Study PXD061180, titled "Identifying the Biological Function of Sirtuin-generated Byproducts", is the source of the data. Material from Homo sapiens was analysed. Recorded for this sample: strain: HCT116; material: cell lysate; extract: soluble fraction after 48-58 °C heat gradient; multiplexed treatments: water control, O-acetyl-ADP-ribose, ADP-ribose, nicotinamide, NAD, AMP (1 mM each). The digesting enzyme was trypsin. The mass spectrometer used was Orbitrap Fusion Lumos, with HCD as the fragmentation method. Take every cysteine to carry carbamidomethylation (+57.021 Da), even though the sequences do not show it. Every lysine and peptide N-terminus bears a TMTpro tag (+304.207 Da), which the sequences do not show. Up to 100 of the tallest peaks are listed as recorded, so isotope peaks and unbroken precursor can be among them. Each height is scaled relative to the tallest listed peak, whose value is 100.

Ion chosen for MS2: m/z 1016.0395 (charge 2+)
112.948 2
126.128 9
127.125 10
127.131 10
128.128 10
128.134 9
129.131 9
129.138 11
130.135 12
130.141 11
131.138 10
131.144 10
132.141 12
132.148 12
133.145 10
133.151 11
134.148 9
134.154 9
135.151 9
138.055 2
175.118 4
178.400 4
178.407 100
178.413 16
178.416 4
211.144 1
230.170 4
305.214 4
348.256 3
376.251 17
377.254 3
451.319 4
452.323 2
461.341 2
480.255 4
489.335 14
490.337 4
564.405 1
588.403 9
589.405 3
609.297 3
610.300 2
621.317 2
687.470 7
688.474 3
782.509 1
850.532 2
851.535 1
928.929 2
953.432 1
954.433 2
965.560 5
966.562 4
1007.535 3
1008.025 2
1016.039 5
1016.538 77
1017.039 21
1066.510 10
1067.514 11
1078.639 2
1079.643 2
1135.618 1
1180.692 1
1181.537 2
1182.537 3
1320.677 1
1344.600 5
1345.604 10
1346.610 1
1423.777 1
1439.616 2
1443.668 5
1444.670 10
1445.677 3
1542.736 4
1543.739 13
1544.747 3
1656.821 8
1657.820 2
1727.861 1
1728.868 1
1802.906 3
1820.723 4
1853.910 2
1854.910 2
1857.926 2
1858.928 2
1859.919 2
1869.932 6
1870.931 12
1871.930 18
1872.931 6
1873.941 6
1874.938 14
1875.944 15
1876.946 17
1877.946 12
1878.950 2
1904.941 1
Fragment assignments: 175.118 is y1 +R | 480.255 is y4 +SFA | 609.297 is y5 +E | 953.432 is y8 +TNE | 1066.510 is y9 +I | 1181.537 is y10 +D | 1344.600 is y11 +Y | 1443.668 is y12 +V | 1542.736 is y13 +V | 376.251 is b1 +A | 489.335 is b2 +I | 588.403 is b3 +V | 687.470 is b4 +V | 850.532 is b5 +Y | 965.560 is b6 +D | 1078.639 is b7 +I | 348.256 is a1 | 461.341 is a2 | 1016.039 is p++ | 305.214 is cleaved tag | 126.128 is reporter ion | 127.125 is reporter ion | 127.131 is reporter ion | 128.128 is reporter ion | 128.134 is reporter ion | 129.131 is reporter ion | 129.138 is reporter ion | 130.135 is reporter ion | 130.141 is reporter ion | 131.138 is reporter ion | 131.144 is reporter ion | 132.141 is reporter ion | 132.148 is reporter ion | 133.145 is reporter ion | 133.151 is reporter ion | 134.148 is reporter ion | 134.154 is reporter ion | 135.151 is reporter ion | 377.254 is b1 isotope | 490.337 is b2 isotope | 589.405 is b3 isotope | 610.300 is y5 isotope | 688.474 is b4 isotope | 851.535 is b5 isotope | 954.433 is y8 isotope | 966.562 is b6 isotope | 1067.514 is y9 isotope | 1079.643 is b7 isotope | 1182.537 is y10 isotope
Possible identities:
#1 AIVVYDITNEESFAR (prob. 0.99)
Modified residues: only the fixed ones | Formula: C85[13C]7H144N20[15N]2O29 | Theoretical neutral mass: 2030.0645 Da | Intensity explained: 43% | Bond coverage: 10 of 14 | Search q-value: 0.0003 | Taxon: Homo sapiens | Neutral mass: 2030.064 Da | Specificity: one end was not made by the enzyme